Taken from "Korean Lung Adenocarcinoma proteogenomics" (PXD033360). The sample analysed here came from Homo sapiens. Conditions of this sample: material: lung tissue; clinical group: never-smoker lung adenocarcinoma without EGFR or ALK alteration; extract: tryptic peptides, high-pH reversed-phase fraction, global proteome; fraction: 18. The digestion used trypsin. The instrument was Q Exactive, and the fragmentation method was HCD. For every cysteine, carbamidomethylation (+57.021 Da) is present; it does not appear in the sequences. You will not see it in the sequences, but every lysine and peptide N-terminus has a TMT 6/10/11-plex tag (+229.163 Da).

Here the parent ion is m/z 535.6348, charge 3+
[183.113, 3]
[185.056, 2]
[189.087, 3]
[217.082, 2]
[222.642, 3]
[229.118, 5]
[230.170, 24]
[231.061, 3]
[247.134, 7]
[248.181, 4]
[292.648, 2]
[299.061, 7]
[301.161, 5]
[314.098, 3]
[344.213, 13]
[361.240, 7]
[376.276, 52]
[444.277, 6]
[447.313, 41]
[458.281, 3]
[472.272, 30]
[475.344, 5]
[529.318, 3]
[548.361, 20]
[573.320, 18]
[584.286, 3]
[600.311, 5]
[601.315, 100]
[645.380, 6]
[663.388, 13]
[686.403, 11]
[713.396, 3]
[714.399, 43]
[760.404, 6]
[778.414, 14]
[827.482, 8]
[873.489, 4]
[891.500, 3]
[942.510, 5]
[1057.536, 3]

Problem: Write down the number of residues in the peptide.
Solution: It has 10 residues.

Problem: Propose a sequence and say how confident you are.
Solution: NQEILDDTAK (very strong)

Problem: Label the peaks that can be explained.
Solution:
- 189.087: int DT-CO
- 217.082: int DT
- 229.118: int LD
- 230.170: whole tag
- 231.061: int DD
- 344.213: b1
- 376.276: y1
- 444.277: a2
- 447.313: y2
- 472.272: b2
- 548.361: y3
- 573.320: a3
- 584.286: b3-NH3
- 601.315: b3
- 645.380: y4-H2O
- 663.388: y4
- 686.403: a4
- 714.399: b4
- 760.404: y5-H2O
- 778.414: y5
- 827.482: b5
- 873.489: y6-H2O
- 891.500: y6
- 942.510: b6
- 1057.536: b7

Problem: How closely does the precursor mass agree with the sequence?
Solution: The computed m/z is 535.6347; the error is therefore +0.2 ppm.

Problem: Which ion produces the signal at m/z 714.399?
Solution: Ion b4 is the peak at m/z 714.399: the first 4 residues (NQEI), charge 1+.